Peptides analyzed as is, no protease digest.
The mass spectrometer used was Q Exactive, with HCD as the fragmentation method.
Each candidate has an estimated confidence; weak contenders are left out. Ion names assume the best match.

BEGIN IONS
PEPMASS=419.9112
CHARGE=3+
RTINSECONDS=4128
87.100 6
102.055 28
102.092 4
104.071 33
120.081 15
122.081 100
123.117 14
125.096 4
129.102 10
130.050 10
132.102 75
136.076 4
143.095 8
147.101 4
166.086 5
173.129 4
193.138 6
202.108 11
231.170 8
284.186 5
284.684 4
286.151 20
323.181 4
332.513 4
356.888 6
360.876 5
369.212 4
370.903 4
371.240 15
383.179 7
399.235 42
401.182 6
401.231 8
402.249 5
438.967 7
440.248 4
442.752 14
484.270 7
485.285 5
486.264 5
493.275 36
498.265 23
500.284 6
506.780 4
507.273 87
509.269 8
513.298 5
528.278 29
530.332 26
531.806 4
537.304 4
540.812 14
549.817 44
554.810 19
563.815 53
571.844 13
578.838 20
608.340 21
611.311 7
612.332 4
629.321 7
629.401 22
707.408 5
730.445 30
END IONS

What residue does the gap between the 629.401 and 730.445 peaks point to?
With a residue mass of 101.048, threonine (T) matches the gap of 101.044.

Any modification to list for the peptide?
Negative.

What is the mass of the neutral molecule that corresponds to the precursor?
1256.712 Da, from (m/z − 1.00728) × 3.

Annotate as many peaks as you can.
y1 = 132.102, y4 = 530.332, y5 = 629.401, y6 = 730.445, b2 = 286.151, b3 = 399.235, b4 = 528.278, b5 = 629.321, b7++ = 442.752, b8++ = 507.273, b9++ = 563.815, b5-H2O = 611.311, b8-H2O++ = 498.265, b9-H2O++ = 554.810, a3 = 371.240, a4 = 500.284, int ETVR = 486.264, imm E = 102.055

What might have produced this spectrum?
RELETVRELL
Confidence: high, 99%

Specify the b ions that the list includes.
b2, b3, b4, b5, b7, b8 and b9.

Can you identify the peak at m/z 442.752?
Assignment for m/z 442.752: b7++, i.e. the first 7 residues (RELETVR), charge 2+.

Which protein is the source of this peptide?
Talin-1 (TLN1, Q9Y490), residues 1368 to 1377.